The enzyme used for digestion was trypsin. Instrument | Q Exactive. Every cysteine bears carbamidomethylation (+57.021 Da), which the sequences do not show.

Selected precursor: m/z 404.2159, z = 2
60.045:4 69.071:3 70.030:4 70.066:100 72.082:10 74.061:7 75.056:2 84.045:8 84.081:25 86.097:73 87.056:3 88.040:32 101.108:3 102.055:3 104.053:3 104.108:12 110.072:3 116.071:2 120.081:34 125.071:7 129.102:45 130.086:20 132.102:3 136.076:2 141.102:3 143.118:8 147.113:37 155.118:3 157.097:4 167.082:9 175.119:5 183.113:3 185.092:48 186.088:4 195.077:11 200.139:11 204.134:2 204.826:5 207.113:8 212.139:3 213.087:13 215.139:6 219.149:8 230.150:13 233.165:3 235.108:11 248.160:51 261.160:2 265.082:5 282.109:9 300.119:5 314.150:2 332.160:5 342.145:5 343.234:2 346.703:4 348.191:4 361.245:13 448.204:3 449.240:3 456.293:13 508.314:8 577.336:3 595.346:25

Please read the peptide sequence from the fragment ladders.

The precursor is at m/z 404.2159, its charge is 2+, and its neutral mass is 806.417 Da.

From a start of water plus a proton (19.018), the y ions read from the C-terminal end:
y1 147.113: +128.095 = K
y2 248.160: +101.047 = T
y3 361.245: +113.085 = L/I
y4 508.314: +147.069 = F
y5 595.346: +87.032 = S
The gap from the last y ion to the whole peptide (MH+) is 212.08, which corresponds to a gap, perhaps D + P

b series, N-terminal residue first, counted from a proton (1.007):
b2 213.087: +212.080 = a gap, perhaps D + P
b3 300.119: +87.032 = S

Combined: (212.080 Da)SFLTK. These steps give only the mass of each gap. L stands for leucine or isoleucine, which have the same mass.

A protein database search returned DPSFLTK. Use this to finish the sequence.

- DP: calculated 212.080, observed 212.080
Whole peptide: calculated 806.417 Da, measured 806.417.

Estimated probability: 0.99
Peak annotations:
147.11	y1
248.16	y2
361.25	y3
508.31	y4
595.35	y5
346.70	y6^2
213.09	b2
300.12	b3
129.10	y1-H2O
130.09	y1-NH3
230.15	y2-H2O
343.23	y3-H2O
577.34	y5-H2O
195.08	b2-H2O
282.11	b3-H2O
88.04	a1
185.09	a2
207.11	SF-CO internal
215.14	LT internal
233.17	FL-CO internal
235.11	SF internal
261.16	FL internal
314.15	PSF-H2O internal
332.16	PSF internal
348.19	SFL internal
449.24	SFLT internal
60.05	Imm-S
70.07	Imm-P
74.06	Imm-T
84.08	Imm-K-NH3
86.10	Imm-L/I
101.11	Imm-K
120.08	Imm-F